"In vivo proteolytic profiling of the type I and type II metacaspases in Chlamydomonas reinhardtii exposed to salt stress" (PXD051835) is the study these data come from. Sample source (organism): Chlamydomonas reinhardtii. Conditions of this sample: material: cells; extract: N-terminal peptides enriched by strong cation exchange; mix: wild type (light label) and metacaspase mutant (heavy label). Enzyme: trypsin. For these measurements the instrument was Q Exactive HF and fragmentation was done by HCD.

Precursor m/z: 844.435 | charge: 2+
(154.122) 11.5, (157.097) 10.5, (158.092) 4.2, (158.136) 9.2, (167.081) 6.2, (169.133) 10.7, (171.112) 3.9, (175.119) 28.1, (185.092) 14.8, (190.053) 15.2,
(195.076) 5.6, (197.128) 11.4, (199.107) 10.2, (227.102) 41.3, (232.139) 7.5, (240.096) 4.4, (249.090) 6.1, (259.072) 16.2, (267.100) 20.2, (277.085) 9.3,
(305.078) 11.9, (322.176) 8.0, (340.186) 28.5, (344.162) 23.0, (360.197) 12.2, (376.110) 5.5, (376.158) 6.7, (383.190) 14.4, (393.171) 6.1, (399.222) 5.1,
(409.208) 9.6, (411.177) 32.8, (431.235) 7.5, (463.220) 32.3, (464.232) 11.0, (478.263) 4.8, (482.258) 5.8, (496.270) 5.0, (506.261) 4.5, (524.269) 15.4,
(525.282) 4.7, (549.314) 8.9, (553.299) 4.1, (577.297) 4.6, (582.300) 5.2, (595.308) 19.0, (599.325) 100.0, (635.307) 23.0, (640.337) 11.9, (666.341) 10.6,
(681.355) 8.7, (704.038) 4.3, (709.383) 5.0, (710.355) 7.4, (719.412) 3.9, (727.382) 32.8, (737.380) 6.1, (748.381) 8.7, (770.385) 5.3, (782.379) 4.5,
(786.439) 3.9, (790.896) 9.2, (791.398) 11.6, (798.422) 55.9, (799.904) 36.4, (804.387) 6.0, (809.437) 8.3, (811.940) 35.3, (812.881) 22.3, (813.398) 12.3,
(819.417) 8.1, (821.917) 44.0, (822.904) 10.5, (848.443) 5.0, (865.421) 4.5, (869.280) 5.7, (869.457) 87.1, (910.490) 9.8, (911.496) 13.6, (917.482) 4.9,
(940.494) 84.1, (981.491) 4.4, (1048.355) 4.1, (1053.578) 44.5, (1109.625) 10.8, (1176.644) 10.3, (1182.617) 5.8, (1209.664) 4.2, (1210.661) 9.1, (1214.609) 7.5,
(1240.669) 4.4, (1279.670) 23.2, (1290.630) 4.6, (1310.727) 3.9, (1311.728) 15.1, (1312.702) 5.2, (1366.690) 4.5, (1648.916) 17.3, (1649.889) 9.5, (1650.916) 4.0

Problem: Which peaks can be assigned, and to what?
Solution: 175.119 -> y1 +R, 232.139 -> y2 +G, 360.197 -> y4 +GA, 431.235 -> y5 +A, 599.325 -> y7 +PA, 727.382 -> y8 +Q, 798.422 -> y9 +A, 869.457 -> y10 +A, 940.494 -> y11 +A, 1053.578 -> y12 +L, 1182.617 -> y13 +E, 1279.670 -> y14 +P, 640.337 -> y14++, 1366.690 -> y15 +S, 322.176 -> b3 +(-17.03)-QLP, 409.208 -> b4 +S, 506.261 -> b5 +P, 635.307 -> b6 +E, 748.381 -> b7 +L, 819.417 -> b8 +A, 158.092 -> y1-NH3, 582.300 -> y7-NH3, 710.355 -> y8-NH3, 197.128 -> a2, 478.263 -> a5, 157.097 -> internal-PS-CO, 167.081 -> internal-PS-H2O, 185.092 -> internal-PS, 199.107 -> internal-PE-CO, 227.102 -> internal-PE, 340.186 -> internal-PEL, 482.258 -> internal-PELAA, 524.269 -> internal-PSPEL, 553.299 -> internal-PELAAA, 595.308 -> internal-PSPELA

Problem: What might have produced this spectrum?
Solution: (-17.03)-QLPSPELAAAQPAAGAGR
Estimated confidence: 99%

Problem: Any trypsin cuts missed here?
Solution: Zero missed sites.

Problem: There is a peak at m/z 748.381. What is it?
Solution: Assignment for m/z 748.381: b7, i.e. the first 7 residues (QLPSPEL), charge 1+.

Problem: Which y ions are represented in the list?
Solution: y1, y2, y4, y5, y7, y8, y9, y10, y11, y12, y13, y14 and y15.

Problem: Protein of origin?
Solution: Uncharacterized protein (CHLRE_06g278237v5, A0A2K3DP91), residues 1089 to 1106.